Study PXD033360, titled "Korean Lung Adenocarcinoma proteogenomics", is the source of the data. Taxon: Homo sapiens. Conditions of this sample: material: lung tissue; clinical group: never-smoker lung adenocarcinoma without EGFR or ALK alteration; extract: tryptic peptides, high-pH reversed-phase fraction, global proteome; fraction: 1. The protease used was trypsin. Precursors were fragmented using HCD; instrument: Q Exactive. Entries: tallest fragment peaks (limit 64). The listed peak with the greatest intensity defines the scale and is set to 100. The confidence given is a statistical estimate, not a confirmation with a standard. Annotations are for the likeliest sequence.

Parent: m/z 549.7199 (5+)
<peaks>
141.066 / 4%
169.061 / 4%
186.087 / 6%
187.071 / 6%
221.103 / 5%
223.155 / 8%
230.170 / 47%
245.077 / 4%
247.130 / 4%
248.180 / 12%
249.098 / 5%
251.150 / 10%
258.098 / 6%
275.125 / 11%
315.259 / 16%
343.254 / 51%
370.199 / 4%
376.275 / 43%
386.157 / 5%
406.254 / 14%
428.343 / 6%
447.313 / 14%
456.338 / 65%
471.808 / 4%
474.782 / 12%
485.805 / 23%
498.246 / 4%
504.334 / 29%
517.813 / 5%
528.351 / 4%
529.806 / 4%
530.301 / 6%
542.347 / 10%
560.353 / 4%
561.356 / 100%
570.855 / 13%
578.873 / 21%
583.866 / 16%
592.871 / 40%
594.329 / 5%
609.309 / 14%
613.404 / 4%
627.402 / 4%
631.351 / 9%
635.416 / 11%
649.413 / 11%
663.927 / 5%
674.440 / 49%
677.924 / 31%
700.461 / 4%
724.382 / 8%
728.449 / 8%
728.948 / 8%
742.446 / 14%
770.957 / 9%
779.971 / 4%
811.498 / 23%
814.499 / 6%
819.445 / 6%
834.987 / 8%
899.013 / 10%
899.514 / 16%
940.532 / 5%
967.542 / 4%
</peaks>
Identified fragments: {"y1 +K(+229.16)": 376.275, "y2 +A": 447.313, "y3 +G": 504.334, "y4 +G": 561.356, "y5 +L": 674.440, "y6 +H": 811.498, "y6^2+": 406.254, "y7^2+ +H": 474.782, "y10^2+ +GQQ": 631.351, "y12^2+ +GE": 724.382, "b1 +(+229.16)-I": 343.254, "b2 +I": 456.338, "b4 +PF": 700.461, "b5 +N": 814.499, "b6^2+ +R": 485.805, "b7^2+ +L": 542.347, "b8^2+ +T": 592.871, "b9^2+ +I": 649.413, "b10^2+ +G": 677.924, "b11^2+ +E": 742.446, "b12^2+ +G": 770.957, "b13^2+ +Q": 834.987, "b14^2+ +Q": 899.013, "b15^2+ +H": 967.542, "y8-NH3^2+": 530.301, "y9-NH3^2+": 594.329, "b8-H2O^2+": 583.866, "a1": 315.259, "a2": 428.343, "internal-GE-H2O": 169.061, "internal-GQ": 186.087, "internal-GE": 187.071, "internal-HL-CO": 223.155, "internal-HH-CO": 247.130, "internal-HL": 251.150, "internal-HH": 275.125, "intact tag": 230.170, "b14^2+ M+1": 899.514}
Putative peptide: (+229.16)-IIPFNRLTIGEGQQHHLGGAK(+229.16), very high, 99%
Mods: a TMT 6/10/11-plex tag on the N-terminus and a TMT 6/10/11-plex tag on K21
Mass error: -0.7 ppm
Intensity explained: 81%
Measured neutral mass: 2743.563 Da
Residues whose order the peaks leave open: P3-F4